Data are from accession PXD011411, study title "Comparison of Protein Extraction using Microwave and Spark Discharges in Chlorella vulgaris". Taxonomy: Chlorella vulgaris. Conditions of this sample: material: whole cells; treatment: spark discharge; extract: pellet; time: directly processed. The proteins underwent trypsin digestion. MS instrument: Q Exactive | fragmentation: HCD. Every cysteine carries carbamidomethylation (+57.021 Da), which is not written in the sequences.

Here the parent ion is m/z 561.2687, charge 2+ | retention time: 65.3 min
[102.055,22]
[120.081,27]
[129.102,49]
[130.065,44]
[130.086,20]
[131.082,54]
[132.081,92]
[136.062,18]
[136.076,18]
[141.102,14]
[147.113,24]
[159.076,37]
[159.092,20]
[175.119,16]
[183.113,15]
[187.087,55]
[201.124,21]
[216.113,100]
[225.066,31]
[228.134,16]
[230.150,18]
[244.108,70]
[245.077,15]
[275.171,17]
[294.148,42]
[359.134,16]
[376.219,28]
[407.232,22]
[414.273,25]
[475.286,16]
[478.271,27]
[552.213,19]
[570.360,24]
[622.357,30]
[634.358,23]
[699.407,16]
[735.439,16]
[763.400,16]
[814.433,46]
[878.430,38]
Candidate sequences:
1) GWDEGVALM(ox)K (0.99)
PTMs: oxidation on M9 | Precursor error: +0.5 ppm | Explained intensity: 52% | Organism: Chlorella vulgaris
Fragment assignments:
| m/z | ion |
|---|---|
| 147.113 | y1 |
| 294.148 | y2 |
| 407.232 | y3 |
| 478.271 | y4 |
| 634.358 | y6 |
| 763.400 | y7 |
| 878.430 | y8 |
| 244.108 | b2 |
| 359.134 | b3 |
| 129.102 | y1-H2O |
| 130.086 | y1-NH3 |
| 230.150 | y2-CH4SO |
| 414.273 | y4-CH4SO |
| 570.360 | y6-CH4SO |
| 699.407 | y7-CH4SO |
| 814.433 | y8-CH4SO |
| 216.113 | a2 |
| 228.134 | internal-GVA |
| 102.055 | imm(E) |
| 159.092 | imm(W) |